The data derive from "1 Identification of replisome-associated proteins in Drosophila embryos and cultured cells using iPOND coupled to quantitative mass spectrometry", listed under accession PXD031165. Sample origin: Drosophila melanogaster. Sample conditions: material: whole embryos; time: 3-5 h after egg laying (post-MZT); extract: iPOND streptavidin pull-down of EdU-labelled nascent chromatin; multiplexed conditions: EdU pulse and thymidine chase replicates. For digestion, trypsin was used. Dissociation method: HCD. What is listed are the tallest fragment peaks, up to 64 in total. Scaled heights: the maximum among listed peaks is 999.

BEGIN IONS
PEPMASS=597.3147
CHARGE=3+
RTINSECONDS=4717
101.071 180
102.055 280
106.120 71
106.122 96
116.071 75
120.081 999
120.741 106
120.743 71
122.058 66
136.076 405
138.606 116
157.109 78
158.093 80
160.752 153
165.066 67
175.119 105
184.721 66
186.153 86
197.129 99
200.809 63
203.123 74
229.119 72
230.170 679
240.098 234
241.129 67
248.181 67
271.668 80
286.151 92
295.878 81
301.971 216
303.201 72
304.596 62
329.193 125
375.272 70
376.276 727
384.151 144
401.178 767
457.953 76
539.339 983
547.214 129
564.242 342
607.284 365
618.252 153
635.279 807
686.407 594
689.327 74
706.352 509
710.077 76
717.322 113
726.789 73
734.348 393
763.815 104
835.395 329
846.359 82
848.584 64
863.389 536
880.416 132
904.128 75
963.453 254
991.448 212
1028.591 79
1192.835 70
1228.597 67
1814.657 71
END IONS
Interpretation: REDYAVEQIFYK[TMT6plex]
Confidence: 99%
Other candidates: n/a
Molecular formula: C80[13C]4H125N18[15N]O24
Mass error: -1.5 ppm
Cleavages seen: 10 of 11
Order not shown by the fragments: R1-E2
Fragment assignments: immonium Q = 101.071 | immonium E = 102.055 | immonium F = 120.081 | immonium Y = 136.076 | internal VE = 229.119 | whole tag = 230.170 | b2 = 286.151 | y1 = 376.276 | b3-NH3 = 384.151 | b3 = 401.178 | y2 = 539.339 | b4-NH3 = 547.214 | b4 = 564.242 | a5 = 607.284 | b5-NH3 = 618.252 | b5 = 635.279 | y3 = 686.407 | a6 = 706.352 | b6-NH3 = 717.322 | b6 = 734.348 | a7 = 835.395 | b7-NH3 = 846.359 | b7 = 863.389 | a8 = 963.453 | b8 = 991.448